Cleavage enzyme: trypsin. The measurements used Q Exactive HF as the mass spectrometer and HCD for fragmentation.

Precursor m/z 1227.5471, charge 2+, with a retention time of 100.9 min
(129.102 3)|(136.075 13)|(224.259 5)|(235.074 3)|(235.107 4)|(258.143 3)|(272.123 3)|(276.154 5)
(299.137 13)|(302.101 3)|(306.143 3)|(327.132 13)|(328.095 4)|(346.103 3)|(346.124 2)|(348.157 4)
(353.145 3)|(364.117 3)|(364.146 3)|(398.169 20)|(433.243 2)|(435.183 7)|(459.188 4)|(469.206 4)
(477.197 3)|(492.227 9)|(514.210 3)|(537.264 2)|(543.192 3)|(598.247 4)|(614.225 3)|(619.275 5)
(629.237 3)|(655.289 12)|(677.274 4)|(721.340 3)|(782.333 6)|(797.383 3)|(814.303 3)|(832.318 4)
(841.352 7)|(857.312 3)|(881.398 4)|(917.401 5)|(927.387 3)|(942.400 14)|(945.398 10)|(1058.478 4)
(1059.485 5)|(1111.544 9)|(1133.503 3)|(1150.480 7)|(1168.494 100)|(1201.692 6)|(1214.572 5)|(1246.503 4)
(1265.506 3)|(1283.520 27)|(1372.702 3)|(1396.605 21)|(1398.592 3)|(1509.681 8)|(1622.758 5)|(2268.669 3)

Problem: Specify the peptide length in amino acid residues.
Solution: A total of 21 residues.

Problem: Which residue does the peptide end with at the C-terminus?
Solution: Lysine (K).

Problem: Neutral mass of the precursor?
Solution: 2453.080 Da, i.e. (m/z − 1.00728) × 2.

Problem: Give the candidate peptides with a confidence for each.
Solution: YYAAESM[+15.9949]LILDPETGEYSEEK
Estimated confidence: almost certain, 99%

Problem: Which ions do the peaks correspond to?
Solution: [(1168.494, "y10"), (1283.520, "y11"), (1396.605, "y12"), (398.169, "b3"), (942.400, "y8"), (327.132, "b2"), (299.137, "a2"), (136.075, "Y immonium"), (655.289, "y5"), (945.398, "b8"), (492.227, "y4"), (1509.681, "y13"), (841.352, "y7"), (435.183, "int. YAAE"), (1150.480, "y10-H2O"), (276.154, "y2"), (1622.758, "y14"), (917.401, "a8"), (469.206, "b4"), (677.274, "int. PETGEY"), (881.398, "b8-CH4SO"), (348.157, "int. SM[+15.9949]L"), (235.107, "int. YA"), (598.247, "b5"), (832.318, "b7"), (1058.478, "b9"), (272.123, "int. AAE"), (514.210, "int. PETGE"), (927.387, "b8-H2O"), (364.117, "int. ESM[+15.9949]"), (235.074, "int. SM[+15.9949]"), (1265.506, "y11-H2O"), (306.143, "int. YAA"), (346.103, "int. ESM[+15.9949]-H2O"), (258.143, "y2-H2O"), (477.197, "int. ESM[+15.9949]L"), (129.102, "y1-H2O"), (814.303, "b7-H2O"), (346.124, "int. SEE")]

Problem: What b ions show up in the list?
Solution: b2, b3, b4, b5, b7, b8 and b9.

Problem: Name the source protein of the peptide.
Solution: Divinyl chlorophyllide a 8-vinyl-reductase, chloroplastic (DVR, Q1H537, Arabidopsis thaliana), residues 366 to 386; it is shared, with other genes numbering 1.

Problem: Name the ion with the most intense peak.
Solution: m/z 1168.494 is assigned as y10, that is, the last 10 residues (PETGEYSEEK), charge 1+.

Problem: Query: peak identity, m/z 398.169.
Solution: The annotation at m/z 398.169 is b3, which stands for the first 3 residues (YYA), charge 1+.